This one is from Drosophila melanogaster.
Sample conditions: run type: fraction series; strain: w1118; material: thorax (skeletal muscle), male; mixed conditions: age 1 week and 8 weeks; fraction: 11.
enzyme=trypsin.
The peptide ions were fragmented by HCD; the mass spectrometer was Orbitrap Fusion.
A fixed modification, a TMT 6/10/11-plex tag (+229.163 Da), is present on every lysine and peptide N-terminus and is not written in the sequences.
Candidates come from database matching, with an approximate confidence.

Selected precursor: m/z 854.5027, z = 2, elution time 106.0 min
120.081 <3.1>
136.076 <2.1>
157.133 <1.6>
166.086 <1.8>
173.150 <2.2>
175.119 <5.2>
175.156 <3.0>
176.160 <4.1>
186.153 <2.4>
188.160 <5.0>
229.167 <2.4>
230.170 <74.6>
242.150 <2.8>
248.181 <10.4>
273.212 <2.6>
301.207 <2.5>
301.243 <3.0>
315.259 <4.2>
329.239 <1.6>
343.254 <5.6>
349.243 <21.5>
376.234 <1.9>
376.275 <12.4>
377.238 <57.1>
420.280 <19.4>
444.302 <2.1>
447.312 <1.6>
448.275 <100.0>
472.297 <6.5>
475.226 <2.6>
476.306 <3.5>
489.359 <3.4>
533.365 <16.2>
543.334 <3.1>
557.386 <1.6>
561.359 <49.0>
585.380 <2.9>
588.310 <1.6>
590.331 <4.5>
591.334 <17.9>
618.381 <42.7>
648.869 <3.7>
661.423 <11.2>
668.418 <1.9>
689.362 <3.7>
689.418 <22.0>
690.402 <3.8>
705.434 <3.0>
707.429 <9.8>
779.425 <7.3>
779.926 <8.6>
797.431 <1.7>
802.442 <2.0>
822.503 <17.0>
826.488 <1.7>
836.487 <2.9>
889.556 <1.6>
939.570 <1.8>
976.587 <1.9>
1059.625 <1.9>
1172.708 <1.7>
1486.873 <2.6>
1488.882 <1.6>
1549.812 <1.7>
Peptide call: LELM[+15.9949]SALSELK
Estimated probability: 0.90
Mods: oxidation on M4
Calculated monoisotopic mass: 1706.9894 Da
Mass error: +0.8 ppm
Taxon: Drosophila melanogaster
Order taken from the database: A6-L7, S8-E9
Peak annotations: intact tag 230.170, parent-64(2+) 822.503, y1 376.275, b2 472.297, b1 343.254, a1 315.259, y2 489.359, y4 705.434, b3 585.380, a2 444.302, b4-64 668.418, y7 976.587, y8-64 1059.625, b7-64 939.570, b6-64 826.488, y9-64 1172.708, a3 557.386, y6 889.556